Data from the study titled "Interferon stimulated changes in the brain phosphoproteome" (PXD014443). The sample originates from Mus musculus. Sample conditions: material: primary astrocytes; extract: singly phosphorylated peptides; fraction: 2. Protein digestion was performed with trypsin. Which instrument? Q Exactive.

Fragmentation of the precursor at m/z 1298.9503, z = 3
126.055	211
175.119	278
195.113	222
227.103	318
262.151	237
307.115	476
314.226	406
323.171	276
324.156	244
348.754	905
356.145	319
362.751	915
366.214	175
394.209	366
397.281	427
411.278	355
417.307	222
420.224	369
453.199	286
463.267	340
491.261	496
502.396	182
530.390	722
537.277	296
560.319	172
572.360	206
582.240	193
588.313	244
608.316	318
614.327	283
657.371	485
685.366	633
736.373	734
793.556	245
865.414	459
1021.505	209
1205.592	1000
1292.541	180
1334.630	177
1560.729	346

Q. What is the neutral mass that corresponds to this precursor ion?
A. First m/z − 1.00728, then × 3: 3893.829 Da.

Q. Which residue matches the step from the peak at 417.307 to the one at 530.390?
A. The gap equals 113.083 and corresponds to leucine or isoleucine (L/I), which has a residue mass of 113.084.

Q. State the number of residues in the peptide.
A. Number of residues: 33.

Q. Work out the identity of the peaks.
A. 1205.592: y12, 362.751: b4(2+), 736.373: y7, 530.390: b2, 491.261: int. PPPQA, 865.414: y8, 314.226: b3(2+), 420.224: int. PPPQ, 394.209: int. PPQA, 411.278: b5(2+), 1560.729: y15, 356.145: int. PEE, 227.103: int. PE, 608.316: y5, 537.277: y4, 453.199: int. PPEE, 614.327: int. PPPPPQ, 175.119: y1, 323.171: int. PPQ, 588.313: int. PPPPQA, 324.156: int. PPE, 262.151: y2, 417.307: b1, 195.113: int. PP, 1021.505: y10, 572.360: b8(2+), 582.240: int. PPEEE, 502.396: a2, 1334.630: y13

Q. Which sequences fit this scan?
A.
1) [iTRAQ4plex]-K[iTRAQ4plex]LPPPPPQAPPEEENES[Phospho]EPEEPSGVEGAAFQSR (very strong)